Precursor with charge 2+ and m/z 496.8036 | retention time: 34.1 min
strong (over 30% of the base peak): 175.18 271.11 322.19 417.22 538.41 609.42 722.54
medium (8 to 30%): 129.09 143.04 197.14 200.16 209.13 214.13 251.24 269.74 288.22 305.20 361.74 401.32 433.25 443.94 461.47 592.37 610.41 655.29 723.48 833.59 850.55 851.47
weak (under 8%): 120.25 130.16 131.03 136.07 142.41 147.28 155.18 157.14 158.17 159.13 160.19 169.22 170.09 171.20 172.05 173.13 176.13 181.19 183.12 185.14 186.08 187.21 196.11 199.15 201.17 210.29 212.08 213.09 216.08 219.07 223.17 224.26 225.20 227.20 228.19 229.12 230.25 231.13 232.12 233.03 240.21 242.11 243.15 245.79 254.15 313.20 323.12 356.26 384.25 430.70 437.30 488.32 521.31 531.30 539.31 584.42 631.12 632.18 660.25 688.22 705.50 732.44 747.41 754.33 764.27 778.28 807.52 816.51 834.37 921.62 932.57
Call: AAQLAHLLR
Confidence in the match: 0.99
Modifications: none; Calculated mass: 991.5927 Da; Explained intensity: 55%; Backbone bonds with an ion: 8 of 8
Interpreted peaks: 609.42 [y5] | 722.54 [y6] | 538.41 [y4] | 175.18 [y1] | 271.11 [b3] | 143.04 [b2] | 850.55 [y7] | 723.48 [y6 isotope] | 610.41 [y5 isotope] | 269.74 [y4++] | 288.22 [y2] | 401.32 [y3] | 461.47 [y8++] | 305.20 [y5++] | 361.74 [y6++] | 833.59 [y7-NH3] | 851.47 [y7 isotope] | 592.37 [b6] | 539.31 [y4 isotope] | 437.30 [b5-H2O] | 157.14 [y1-H2O] | 254.15 [b3-NH3] | 243.15 [a3] | 521.31 [y4-NH3] | 921.62 [y8]

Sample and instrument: Derived from Mycolicibacterium smegmatis. Sample conditions: material: whole cells; medium: Middlebrook 7H9; time: mid-exponential phase (OD600 0.8); genotype: wild type. The protease here was trypsin. Instrument | Orbitrap Fusion. Expect fragment mass errors of up to 0.5 m/z.